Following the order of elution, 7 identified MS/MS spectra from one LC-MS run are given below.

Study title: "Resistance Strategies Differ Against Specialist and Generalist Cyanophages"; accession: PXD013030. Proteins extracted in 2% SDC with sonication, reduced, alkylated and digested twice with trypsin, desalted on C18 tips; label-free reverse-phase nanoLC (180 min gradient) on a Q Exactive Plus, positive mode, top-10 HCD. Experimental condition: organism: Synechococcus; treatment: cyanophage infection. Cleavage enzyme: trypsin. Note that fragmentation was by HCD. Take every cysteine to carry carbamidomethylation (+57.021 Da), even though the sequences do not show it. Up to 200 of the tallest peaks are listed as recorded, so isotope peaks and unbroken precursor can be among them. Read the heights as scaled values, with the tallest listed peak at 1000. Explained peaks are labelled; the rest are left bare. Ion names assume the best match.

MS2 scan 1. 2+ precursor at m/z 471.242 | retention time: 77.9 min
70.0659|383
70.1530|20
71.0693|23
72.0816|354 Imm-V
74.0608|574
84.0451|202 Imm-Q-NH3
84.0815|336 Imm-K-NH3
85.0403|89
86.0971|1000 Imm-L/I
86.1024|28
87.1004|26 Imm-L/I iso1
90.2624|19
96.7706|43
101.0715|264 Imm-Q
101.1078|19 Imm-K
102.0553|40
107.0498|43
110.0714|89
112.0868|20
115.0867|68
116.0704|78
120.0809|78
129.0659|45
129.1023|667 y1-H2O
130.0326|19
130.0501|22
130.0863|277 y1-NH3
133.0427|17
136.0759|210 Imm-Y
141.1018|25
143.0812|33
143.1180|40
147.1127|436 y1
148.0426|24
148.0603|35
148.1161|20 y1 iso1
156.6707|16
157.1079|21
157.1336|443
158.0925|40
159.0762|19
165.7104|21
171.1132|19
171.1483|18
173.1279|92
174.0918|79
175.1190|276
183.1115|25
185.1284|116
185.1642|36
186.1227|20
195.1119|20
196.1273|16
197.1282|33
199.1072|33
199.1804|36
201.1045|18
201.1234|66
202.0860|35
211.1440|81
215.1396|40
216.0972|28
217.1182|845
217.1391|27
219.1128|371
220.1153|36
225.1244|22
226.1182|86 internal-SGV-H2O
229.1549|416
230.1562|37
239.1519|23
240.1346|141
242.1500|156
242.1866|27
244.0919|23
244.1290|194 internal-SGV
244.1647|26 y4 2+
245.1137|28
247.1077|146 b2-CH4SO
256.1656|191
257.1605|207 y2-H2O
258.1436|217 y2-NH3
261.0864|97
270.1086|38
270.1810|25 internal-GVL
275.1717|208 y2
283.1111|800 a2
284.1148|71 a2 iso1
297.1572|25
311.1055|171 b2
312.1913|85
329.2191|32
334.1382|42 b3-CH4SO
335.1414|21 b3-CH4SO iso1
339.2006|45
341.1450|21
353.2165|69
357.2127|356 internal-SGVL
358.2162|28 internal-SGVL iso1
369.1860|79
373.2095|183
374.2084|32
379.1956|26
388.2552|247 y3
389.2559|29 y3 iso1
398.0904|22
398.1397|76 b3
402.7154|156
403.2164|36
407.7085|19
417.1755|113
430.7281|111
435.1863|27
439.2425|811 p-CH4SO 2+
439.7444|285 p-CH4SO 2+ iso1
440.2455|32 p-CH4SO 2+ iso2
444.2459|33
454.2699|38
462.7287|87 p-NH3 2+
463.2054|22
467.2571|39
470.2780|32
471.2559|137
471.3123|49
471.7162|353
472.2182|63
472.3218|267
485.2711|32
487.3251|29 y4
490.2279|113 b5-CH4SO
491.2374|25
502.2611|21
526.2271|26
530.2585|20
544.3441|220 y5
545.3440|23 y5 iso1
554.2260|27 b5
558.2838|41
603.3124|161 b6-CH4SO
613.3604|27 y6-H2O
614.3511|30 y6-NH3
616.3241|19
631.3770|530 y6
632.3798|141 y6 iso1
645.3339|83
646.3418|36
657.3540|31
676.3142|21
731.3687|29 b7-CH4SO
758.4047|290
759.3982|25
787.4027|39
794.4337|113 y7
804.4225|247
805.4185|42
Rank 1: M[+15.9949]YSGVLQK
Estimated confidence: very high

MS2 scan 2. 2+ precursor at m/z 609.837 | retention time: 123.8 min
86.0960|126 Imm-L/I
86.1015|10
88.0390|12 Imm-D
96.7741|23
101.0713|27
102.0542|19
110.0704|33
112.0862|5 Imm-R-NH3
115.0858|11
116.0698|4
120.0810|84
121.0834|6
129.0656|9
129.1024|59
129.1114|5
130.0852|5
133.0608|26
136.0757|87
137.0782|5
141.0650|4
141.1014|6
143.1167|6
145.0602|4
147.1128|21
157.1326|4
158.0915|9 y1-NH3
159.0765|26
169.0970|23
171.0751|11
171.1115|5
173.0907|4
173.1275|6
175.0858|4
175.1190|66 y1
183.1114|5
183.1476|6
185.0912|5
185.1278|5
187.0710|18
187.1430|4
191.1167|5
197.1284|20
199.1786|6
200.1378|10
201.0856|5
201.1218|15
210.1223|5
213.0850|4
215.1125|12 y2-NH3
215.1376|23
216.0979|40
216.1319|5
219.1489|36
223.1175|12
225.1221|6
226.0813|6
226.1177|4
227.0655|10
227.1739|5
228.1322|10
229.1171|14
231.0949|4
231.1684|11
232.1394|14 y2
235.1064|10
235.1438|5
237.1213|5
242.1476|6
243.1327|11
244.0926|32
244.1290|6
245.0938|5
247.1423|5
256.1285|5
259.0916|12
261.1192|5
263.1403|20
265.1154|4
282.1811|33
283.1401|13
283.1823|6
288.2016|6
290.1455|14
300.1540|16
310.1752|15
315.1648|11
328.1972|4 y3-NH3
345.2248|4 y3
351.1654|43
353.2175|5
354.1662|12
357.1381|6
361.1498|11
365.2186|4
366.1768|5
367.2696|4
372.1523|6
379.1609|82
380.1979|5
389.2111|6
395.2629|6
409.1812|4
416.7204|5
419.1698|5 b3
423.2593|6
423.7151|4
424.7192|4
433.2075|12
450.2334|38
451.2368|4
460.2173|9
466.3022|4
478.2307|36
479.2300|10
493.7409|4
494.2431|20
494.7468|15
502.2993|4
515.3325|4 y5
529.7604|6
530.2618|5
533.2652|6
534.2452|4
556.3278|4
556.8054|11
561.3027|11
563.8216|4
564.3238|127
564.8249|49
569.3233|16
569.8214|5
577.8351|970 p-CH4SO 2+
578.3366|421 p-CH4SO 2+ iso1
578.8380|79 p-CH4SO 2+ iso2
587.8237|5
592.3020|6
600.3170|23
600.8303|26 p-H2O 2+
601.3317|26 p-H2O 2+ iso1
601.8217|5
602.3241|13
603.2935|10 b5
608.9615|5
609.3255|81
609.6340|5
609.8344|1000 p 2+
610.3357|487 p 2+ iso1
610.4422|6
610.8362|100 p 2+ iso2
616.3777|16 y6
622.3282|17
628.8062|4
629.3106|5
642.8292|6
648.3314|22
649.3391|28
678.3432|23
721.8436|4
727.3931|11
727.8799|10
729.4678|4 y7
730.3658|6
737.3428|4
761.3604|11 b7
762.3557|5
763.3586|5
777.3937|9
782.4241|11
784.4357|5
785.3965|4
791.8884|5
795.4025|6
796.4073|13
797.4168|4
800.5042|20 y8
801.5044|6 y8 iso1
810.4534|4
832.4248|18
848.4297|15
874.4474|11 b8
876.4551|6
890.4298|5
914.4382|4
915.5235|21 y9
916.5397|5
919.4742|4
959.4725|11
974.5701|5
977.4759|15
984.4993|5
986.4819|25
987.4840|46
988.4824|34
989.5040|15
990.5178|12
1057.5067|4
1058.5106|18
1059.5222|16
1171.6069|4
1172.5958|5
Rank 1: M[+15.9949]RDAITGLIGR
Estimated confidence: high

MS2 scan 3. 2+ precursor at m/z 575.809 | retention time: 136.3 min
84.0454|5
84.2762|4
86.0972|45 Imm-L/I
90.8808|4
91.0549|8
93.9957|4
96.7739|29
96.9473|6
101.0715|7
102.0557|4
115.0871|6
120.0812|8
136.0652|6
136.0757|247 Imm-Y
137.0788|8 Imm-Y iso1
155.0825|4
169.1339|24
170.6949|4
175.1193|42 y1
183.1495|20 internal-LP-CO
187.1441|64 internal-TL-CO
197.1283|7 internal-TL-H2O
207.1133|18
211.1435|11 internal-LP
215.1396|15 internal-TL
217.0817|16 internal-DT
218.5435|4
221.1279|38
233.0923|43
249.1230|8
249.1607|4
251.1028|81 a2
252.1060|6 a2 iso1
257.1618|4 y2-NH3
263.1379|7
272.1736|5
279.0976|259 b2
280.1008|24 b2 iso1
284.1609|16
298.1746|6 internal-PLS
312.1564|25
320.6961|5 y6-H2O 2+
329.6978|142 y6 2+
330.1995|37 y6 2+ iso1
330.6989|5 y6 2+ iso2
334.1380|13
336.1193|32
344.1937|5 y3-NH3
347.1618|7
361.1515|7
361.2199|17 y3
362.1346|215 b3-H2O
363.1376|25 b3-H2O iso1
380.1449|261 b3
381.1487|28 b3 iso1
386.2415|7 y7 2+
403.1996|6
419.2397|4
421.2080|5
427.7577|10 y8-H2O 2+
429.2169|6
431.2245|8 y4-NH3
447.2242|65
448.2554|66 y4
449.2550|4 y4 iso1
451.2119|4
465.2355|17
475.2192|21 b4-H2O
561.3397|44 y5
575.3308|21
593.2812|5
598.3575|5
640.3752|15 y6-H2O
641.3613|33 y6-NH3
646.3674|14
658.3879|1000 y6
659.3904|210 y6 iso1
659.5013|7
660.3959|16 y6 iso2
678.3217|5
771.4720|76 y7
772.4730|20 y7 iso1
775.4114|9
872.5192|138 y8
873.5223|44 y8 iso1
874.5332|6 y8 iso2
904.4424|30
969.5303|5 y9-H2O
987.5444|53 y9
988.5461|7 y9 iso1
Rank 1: YDTLPLSSVR
Estimated confidence: very high

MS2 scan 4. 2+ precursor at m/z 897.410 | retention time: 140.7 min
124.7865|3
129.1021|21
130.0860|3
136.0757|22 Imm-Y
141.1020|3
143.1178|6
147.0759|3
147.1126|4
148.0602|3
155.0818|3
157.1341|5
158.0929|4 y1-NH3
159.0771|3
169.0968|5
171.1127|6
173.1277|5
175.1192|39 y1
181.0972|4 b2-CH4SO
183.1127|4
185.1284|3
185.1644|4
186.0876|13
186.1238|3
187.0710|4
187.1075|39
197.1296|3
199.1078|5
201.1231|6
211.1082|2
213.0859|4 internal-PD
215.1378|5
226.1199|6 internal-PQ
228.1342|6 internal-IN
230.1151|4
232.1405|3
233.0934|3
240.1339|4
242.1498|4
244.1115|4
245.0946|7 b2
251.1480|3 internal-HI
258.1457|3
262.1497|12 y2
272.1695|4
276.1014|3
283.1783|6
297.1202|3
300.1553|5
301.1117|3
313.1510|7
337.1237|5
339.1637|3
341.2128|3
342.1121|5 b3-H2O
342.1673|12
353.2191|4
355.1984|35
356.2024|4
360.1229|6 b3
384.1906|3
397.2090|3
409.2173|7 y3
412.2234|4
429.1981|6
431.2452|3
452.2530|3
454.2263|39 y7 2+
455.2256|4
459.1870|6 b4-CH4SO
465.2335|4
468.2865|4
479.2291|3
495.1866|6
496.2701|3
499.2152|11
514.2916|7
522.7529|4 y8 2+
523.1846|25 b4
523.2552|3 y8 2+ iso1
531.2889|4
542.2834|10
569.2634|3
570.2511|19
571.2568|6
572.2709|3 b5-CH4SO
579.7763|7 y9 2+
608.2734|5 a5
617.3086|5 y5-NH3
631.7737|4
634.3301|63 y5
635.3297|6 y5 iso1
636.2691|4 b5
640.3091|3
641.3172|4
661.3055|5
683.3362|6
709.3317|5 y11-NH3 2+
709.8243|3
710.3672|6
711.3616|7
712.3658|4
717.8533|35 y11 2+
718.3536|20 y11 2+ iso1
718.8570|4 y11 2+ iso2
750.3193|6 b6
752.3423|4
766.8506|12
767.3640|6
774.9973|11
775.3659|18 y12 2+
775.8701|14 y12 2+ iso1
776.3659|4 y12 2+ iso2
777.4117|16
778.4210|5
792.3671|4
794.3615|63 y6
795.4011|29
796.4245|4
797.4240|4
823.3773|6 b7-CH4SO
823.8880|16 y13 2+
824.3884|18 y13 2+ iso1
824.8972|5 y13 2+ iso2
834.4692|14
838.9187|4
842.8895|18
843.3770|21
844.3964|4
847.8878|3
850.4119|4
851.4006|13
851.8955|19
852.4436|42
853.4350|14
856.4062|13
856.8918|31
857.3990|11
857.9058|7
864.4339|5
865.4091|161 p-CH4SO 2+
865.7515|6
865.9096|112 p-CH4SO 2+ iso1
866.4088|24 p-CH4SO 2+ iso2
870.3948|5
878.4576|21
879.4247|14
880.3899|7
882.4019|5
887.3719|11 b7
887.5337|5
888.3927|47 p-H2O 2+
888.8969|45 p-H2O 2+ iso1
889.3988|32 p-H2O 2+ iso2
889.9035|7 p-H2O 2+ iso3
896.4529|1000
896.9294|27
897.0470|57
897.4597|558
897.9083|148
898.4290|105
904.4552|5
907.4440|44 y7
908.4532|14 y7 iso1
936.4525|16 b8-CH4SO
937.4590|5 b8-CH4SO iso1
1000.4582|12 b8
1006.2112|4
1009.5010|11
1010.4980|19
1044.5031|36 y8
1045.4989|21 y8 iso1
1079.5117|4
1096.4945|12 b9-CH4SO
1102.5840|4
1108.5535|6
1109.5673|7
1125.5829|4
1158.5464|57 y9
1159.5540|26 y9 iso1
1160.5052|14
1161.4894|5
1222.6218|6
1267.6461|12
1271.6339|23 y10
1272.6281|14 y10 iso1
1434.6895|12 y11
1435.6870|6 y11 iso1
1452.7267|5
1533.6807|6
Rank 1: M[+15.9949]PDYINHICPQFSR
Estimated confidence: very high

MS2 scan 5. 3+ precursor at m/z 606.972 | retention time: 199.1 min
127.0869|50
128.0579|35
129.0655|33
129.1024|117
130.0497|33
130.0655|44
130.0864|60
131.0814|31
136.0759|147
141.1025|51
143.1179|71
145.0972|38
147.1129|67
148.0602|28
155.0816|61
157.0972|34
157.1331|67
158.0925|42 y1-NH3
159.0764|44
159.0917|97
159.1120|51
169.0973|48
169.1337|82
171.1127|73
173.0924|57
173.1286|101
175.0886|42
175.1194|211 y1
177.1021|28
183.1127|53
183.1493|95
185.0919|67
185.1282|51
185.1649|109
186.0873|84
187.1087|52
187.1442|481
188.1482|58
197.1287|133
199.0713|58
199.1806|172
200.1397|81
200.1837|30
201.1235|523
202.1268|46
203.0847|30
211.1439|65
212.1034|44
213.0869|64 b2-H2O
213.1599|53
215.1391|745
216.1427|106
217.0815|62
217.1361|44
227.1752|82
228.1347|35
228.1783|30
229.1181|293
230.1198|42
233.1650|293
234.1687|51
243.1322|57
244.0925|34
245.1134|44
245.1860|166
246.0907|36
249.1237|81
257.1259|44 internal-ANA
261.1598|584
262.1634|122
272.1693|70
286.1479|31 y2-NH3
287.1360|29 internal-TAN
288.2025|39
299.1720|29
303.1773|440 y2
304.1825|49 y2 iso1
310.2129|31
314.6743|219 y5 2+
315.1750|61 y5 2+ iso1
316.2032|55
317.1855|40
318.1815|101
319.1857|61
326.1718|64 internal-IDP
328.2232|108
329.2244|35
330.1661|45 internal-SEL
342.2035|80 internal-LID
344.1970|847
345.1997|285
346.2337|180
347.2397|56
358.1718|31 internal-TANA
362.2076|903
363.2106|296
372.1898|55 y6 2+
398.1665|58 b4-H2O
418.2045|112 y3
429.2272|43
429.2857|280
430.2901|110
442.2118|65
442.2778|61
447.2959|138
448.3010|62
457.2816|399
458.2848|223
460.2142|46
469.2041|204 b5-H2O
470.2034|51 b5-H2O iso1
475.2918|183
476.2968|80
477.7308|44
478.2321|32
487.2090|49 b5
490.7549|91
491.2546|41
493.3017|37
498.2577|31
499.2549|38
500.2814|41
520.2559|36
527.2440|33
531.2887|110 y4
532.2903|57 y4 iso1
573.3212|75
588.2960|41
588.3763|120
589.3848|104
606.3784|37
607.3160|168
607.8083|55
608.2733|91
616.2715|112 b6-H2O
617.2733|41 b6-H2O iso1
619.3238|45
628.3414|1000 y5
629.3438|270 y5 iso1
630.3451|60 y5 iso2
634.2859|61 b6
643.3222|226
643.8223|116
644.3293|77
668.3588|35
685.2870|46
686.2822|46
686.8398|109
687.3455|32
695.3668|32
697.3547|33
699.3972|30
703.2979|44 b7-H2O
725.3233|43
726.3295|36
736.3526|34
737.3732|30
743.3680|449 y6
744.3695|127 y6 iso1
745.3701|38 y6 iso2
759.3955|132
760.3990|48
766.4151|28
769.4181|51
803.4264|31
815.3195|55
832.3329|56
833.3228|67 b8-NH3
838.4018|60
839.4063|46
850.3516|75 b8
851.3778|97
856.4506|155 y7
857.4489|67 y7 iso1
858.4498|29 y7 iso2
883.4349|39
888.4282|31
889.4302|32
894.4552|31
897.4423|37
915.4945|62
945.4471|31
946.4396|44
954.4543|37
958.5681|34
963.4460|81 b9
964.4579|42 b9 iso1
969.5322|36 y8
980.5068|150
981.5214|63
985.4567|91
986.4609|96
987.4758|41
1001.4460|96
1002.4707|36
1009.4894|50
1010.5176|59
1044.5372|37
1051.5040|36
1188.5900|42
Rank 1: ETANAFSELIDPLDQR
Estimated confidence: high

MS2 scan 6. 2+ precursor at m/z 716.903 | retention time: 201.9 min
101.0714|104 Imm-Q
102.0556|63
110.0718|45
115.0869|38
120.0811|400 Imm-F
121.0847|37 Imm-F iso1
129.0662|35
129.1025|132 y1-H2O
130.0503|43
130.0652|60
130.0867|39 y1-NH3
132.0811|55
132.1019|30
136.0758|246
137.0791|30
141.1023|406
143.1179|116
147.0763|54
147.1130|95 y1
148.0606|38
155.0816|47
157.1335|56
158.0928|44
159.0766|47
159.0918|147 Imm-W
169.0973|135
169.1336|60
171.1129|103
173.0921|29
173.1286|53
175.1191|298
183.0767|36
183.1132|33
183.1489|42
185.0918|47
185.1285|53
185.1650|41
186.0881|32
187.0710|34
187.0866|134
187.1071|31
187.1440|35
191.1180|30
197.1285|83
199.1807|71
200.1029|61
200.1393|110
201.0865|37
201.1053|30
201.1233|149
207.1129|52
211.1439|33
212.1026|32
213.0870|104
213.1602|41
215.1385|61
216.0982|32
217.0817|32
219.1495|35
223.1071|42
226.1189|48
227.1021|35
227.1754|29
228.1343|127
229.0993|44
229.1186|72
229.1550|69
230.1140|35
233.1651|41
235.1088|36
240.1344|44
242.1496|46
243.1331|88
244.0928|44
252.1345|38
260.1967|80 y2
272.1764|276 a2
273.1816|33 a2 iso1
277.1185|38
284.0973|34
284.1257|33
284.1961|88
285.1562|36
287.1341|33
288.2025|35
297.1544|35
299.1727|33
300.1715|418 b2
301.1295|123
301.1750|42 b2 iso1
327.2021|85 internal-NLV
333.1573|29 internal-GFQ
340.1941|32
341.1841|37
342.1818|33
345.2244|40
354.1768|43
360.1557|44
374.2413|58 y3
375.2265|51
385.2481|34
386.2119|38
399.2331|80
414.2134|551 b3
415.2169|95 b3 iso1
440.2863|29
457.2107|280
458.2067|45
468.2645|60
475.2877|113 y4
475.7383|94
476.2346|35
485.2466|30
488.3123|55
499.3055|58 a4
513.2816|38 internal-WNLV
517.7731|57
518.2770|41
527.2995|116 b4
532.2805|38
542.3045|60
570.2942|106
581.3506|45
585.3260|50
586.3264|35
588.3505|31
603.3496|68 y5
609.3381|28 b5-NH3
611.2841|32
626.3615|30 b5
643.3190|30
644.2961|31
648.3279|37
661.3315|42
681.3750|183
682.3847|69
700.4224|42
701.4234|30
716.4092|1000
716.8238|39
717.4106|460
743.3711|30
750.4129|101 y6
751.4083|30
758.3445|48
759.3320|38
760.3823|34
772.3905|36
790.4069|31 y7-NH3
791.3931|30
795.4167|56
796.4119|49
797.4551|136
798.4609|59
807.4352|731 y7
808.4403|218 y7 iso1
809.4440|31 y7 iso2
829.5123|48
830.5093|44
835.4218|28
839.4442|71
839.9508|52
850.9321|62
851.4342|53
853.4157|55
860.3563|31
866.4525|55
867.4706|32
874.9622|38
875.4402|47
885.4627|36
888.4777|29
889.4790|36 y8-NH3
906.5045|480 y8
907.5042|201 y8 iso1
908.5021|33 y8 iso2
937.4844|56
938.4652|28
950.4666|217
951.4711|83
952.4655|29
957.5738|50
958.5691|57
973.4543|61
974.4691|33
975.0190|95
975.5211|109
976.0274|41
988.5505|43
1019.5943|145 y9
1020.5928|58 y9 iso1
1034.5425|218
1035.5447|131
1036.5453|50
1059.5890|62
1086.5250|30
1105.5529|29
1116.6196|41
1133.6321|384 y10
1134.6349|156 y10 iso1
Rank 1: LWNLVGFQTNLK
Estimated confidence: very high

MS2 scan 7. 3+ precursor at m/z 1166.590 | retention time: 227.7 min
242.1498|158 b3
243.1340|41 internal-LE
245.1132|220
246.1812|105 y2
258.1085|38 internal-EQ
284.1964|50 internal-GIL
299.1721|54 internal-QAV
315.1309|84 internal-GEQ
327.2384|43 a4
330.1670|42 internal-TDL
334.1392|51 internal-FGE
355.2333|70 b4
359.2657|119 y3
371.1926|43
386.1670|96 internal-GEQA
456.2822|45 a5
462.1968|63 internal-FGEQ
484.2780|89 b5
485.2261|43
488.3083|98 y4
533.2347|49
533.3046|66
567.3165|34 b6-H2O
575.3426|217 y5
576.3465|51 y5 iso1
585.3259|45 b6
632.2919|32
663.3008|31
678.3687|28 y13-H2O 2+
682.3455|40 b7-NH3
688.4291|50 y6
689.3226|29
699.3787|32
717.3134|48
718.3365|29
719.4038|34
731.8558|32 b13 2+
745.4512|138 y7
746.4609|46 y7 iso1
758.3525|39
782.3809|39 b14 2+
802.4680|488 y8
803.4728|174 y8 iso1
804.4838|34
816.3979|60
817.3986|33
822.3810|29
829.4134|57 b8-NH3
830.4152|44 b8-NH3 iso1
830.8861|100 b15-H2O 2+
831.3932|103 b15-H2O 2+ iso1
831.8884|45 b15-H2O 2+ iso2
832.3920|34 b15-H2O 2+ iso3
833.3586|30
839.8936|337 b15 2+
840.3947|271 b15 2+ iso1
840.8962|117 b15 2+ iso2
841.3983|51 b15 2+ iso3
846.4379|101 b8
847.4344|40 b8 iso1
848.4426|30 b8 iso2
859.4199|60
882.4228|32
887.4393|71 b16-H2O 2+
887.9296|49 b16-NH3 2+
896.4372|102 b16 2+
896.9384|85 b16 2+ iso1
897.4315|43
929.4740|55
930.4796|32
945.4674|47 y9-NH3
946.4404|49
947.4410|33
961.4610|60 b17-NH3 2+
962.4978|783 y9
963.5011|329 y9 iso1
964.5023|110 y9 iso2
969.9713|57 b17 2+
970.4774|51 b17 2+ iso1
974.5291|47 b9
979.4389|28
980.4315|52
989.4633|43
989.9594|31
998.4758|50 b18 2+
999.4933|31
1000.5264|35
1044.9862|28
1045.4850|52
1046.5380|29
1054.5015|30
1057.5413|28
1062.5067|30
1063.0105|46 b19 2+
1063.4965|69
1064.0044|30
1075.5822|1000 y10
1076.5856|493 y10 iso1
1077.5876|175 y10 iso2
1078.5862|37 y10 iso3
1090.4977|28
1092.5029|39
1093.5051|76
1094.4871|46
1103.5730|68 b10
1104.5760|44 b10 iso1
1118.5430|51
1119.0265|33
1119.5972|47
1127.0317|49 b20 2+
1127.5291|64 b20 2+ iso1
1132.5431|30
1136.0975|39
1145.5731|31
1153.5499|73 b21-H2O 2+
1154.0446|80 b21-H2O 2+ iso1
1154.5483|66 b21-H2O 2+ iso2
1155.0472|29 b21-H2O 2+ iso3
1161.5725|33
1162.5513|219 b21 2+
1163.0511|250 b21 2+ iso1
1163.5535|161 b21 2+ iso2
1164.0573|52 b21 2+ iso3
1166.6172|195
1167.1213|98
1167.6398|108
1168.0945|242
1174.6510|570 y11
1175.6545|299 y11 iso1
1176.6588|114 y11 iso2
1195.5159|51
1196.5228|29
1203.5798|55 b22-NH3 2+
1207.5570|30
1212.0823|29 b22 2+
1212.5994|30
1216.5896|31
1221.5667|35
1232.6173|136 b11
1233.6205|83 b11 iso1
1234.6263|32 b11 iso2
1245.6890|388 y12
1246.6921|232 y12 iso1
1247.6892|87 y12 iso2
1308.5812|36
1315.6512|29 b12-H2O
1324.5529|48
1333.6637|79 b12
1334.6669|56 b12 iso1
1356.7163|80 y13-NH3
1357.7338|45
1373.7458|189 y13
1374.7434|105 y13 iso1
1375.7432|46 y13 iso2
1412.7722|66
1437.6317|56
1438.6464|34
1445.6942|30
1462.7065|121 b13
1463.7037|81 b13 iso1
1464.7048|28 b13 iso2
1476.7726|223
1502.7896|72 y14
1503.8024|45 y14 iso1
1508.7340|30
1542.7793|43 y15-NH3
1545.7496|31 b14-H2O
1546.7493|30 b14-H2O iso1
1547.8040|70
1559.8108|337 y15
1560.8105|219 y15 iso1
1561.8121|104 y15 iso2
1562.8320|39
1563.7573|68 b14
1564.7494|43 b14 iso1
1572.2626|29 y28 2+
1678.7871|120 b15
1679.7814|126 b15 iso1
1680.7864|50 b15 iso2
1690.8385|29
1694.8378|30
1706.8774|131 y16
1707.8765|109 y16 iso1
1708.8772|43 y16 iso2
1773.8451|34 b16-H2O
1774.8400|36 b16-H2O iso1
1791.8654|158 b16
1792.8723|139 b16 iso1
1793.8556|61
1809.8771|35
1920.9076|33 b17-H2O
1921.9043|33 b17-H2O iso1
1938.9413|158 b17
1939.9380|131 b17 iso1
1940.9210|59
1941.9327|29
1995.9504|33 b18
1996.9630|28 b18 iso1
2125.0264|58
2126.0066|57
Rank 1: AGILETNFKEETETDLFGEQAVLCGGLSELVK
Estimated confidence: very high